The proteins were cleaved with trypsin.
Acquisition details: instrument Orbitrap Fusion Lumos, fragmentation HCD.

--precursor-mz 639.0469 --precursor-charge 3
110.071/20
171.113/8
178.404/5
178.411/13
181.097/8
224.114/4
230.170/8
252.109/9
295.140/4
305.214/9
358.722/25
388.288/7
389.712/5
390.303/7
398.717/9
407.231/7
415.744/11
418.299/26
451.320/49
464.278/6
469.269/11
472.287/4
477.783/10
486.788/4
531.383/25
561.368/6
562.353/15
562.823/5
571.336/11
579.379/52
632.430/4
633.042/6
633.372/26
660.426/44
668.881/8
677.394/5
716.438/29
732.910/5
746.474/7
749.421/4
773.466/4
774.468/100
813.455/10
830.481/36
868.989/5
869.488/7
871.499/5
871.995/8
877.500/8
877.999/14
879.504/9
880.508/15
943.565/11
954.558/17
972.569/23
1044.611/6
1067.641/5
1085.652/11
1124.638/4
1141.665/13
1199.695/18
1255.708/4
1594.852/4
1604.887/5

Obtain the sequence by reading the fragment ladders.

Given a precursor m/z of 639.0469 and a charge of 3+, the neutral mass equals 1914.119 Da.

y series from the C-terminal end, starting value H2O + H+ (19.018):
y1 451.320: +432.302 = K(+304.21)
y2 579.379: +128.059 = Q
y3 716.438: +137.059 = H
y4 830.481: +114.043 = N
y5 943.565: +113.084 = L/I
y6 1044.611: +101.046 = T
y7 1141.665: +97.054 = P
y8 1255.708: +114.043 = N
Delta mass, final y ion to intact peptide (MH+): 659.42 = an unread stretch

In the b series, reading runs from the N-terminus and begins at a proton (1.007):
b1 418.299: +417.292 = L/I with the terminal +304.21
b2 531.383: +113.084 = L/I
b3 660.426: +129.043 = E
b4 774.468: +114.042 = N
b6 972.569: +198.101 = a gap that may be P + T (this step gives no order)
b7 1085.652: +113.083 = L/I
b8 1199.695: +114.043 = N
What is left from the last b ion to MH+ less water: 697.42 = an unread stretch

The peptide that matches is (+304.21)-LLENPTINHQK(+304.21), with a calculated mass of 1914.118 Da. Telling L from I takes more than these masses.

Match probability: 0.99
Annotated peaks: [(110.071, "immonium H"), (224.114, "internal-NH-CO"), (252.109, "internal-NH"), (305.214, "whole tag"), (358.722, "y3^2"), (390.303, "a1"), (407.231, "y4-NH3^2"), (415.744, "y4^2"), (418.299, "b1"), (451.320, "y1"), (472.287, "y5^2"), (531.383, "b2"), (561.368, "y2-H2O"), (562.353, "y2-NH3"), (562.823, "y7-NH3^2"), (571.336, "y7^2"), (579.379, "y2"), (632.430, "a3"), (633.042, "p-H2O^3"), (633.372, "p-NH3^3"), (660.426, "b3"), (668.881, "b9^2"), (716.438, "y3"), (732.910, "b10^2"), (746.474, "a4"), (749.421, "y10^2"), (774.468, "b4"), (813.455, "y4-NH3"), (830.481, "y4"), (943.565, "y5"), (954.558, "b6-H2O"), (972.569, "b6"), (1044.611, "y6"), (1067.641, "b7-H2O"), (1085.652, "b7"), (1124.638, "y7-NH3"), (1141.665, "y7"), (1199.695, "b8"), (1255.708, "y8")]